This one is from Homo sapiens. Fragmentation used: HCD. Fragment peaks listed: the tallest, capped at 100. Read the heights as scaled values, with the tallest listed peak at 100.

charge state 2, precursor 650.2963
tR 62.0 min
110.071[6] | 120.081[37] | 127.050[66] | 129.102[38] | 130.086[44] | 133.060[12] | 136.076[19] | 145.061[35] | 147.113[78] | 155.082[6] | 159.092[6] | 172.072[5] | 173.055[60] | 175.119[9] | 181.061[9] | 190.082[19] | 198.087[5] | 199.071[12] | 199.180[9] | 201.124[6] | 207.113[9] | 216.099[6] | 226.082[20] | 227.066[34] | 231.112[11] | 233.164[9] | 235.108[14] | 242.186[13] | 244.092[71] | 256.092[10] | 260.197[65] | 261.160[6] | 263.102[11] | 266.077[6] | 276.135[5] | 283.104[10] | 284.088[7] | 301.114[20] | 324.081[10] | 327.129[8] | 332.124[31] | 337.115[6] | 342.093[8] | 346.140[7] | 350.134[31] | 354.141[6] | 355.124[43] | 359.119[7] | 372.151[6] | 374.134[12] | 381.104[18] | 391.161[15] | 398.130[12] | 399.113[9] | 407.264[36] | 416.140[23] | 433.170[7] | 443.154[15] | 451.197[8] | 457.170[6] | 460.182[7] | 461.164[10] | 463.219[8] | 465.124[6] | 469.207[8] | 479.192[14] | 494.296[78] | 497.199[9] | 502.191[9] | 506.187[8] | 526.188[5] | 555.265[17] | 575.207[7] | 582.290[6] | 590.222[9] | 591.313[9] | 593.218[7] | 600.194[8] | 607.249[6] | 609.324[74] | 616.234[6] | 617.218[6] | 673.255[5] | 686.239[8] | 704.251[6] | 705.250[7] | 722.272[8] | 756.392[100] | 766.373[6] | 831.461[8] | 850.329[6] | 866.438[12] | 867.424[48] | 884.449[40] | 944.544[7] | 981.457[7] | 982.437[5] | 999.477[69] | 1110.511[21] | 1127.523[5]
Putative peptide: GDQDQFDSFLK (prob. 99%)
Matched intensity: 67%
Bond coverage: 9 of 10
Protein match: Aminopeptidase B (RNPEP, Q9H4A4)
Residues: 429-439
Order not fixed by the main ion series: G1-D2
Ion assignments:
  120.08 F immonium
  129.10 y1-H2O
  130.09 y1-NH3
  145.06 a2
  147.11 y1
  173.06 b2
  207.11 internal-SF-CO
  216.10 internal-DQ-CO
  233.16 internal-FL-CO
  235.11 internal-SF
  242.19 y2-H2O
  244.09 internal-DQ
  260.20 y2
  261.16 internal-FL
  263.10 internal-FD
  276.14 internal-QF
  283.10 b3-H2O
  284.09 b3-NH3
  301.11 b3
  332.12 internal-FDS-H2O
  350.13 internal-FDS
  359.12 internal-DQD
  372.15 internal-QDQ
  391.16 internal-DQF
  398.13 b4-H2O
  399.11 b4-NH3
  407.26 y3
  416.14 b4
  463.22 internal-DSFL
  494.30 y4
  497.20 internal-FDSF
  506.19 internal-DQFD
  526.19 b5-H2O
  555.27 y9-H2O 2+
  591.31 y5-H2O
  609.32 y5
  673.26 b6-H2O
  756.39 y6
  866.44 y7-H2O
  867.42 y7-NH3
  884.45 y7
  981.46 y8-H2O
  999.48 y8
  1110.51 y9-NH3